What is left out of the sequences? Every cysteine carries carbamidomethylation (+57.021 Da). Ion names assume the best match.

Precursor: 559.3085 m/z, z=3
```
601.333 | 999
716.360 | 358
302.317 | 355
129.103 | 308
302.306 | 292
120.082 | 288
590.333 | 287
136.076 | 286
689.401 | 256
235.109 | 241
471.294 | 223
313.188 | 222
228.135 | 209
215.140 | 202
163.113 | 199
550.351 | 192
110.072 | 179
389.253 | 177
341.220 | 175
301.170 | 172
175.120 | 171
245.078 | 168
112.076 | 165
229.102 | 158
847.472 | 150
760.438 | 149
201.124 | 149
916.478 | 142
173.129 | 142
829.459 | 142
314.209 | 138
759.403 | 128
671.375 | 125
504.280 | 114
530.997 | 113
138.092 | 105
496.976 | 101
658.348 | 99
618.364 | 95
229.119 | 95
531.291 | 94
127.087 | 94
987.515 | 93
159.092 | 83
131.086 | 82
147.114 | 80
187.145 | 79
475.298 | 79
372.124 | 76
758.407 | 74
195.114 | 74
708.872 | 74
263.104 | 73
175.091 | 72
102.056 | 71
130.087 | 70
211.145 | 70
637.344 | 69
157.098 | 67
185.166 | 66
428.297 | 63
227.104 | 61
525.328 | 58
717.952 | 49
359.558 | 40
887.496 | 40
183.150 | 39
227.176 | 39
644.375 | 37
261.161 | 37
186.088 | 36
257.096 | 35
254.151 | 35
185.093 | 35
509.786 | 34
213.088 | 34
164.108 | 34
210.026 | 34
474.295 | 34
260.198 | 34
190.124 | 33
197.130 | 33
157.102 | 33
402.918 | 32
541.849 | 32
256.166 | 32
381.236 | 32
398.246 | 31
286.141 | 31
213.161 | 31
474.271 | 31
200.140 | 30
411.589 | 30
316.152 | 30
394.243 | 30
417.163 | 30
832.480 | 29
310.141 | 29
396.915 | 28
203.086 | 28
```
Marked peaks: 175.120 -> y1 +R | 389.253 -> y3 +LT | 504.280 -> y4 +D | 601.333 -> y5 +P | 301.170 -> y5 2+ | 716.360 -> y6 +D | 916.478 -> y8 +SI | 987.515 -> y9 +A | 590.333 -> b6 | 689.401 -> b7 +V | 760.438 -> b8 +A | 847.472 -> b9 +S | 829.459 -> b9-H2O | 228.135 -> internal VAG | 316.152 -> internal SID | 120.082 -> immonium F
Candidate: KSVAGFVASIDPDLTR
ID confidence: 0.99
Precursor error: +5.7 ppm; Intensity explained: 33%; Protein: PIWIL3 (PIWIL3, E1B838); Organism: Bos taurus; Measured neutral mass: 1674.904 Da

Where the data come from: Sampled organism(s): Bos taurus. Sample conditions: material: in vitro matured oocytes (pool of 200). The proteins were cleaved with trypsin. Run on Q Exactive.